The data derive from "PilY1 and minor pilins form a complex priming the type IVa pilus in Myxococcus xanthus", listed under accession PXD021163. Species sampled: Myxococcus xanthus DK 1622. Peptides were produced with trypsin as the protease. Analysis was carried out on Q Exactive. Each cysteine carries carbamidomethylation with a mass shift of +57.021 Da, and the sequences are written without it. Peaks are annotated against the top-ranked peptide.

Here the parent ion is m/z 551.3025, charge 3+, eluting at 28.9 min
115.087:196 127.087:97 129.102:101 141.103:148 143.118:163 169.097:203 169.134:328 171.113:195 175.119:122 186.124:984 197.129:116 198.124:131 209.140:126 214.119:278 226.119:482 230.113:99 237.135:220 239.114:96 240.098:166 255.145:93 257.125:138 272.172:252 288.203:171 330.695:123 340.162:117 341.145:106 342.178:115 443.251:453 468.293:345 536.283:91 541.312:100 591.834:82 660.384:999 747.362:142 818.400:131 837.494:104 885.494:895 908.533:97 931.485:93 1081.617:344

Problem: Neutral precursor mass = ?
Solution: 1650.886 Da, obtained as 3 × (m/z − 1.00728).

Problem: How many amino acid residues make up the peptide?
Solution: It contains 14 residues.

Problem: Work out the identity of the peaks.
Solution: 175.119: y1+ +R, 272.172: y2+ +P, 660.384: y5+ +PYK, 330.695: y5++, 885.494: y7+ +PQ, 443.251: y7++, 1081.617: y9+ +PV, 541.312: y9++, 591.834: y10++ +T, 214.119: b2+ +NV, 342.178: b3+ +Q, 255.145: y2-NH3+, 186.124: a2+, 169.134: int PV-CO, 197.129: int PV, 198.124: int PQ-CO, 226.119: int PQ, 230.113: int QT, 257.125: int QQ

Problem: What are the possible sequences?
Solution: NVQQTPVPQPYKPR
ID confidence: near certain, 99%

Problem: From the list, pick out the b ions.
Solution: b2 and b3.

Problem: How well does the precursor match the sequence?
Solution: The theoretical m/z is 551.3020, which gives an error of +0.9 ppm.

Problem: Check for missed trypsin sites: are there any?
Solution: Zero missed sites.

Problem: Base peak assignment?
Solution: m/z 660.384 = y5+; the last 5 residues (PYKPR), charge 1+.